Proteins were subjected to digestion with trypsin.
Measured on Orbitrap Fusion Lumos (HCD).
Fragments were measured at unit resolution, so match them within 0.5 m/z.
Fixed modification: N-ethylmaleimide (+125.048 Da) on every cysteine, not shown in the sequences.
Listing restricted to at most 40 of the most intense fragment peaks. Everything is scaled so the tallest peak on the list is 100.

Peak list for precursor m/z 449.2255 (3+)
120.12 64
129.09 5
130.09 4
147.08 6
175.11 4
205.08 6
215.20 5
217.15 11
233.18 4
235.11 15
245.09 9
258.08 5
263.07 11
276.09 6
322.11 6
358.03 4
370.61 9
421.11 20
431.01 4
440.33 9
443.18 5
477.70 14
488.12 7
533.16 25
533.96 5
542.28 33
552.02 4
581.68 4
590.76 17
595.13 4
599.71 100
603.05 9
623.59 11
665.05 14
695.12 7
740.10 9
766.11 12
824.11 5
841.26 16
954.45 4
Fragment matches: 147.08 -> y1 | 276.09 -> y2 | 488.12 -> y4 | 603.05 -> y5 | 740.10 -> y6 | 370.61 -> y6++ | 841.26 -> y7 | 421.11 -> y7++ | 954.45 -> y8 | 477.70 -> y8++ | 542.28 -> y9++ | 599.71 -> y10++ | 263.07 -> b2 | 129.09 -> y1-H2O | 258.08 -> y2-H2O | 358.03 -> y3-NH3 | 533.16 -> y9-H2O++ | 590.76 -> y10-H2O++ | 235.11 -> a2 | 245.09 -> b2-H2O or y4++ | 443.18 -> parent-H2O+++ | 120.12 -> imm F
Shortlist: {"FDELTHDLVEK": "99%"}
Formula: C60H92N14O21
Calculated monoisotopic mass: 1344.6561 Da
Precursor error: -1.1 ppm
Intensity explained: 77%
Bonds covered: 9 of 10
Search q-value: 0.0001
Residues whose order the peaks leave open: L8-V9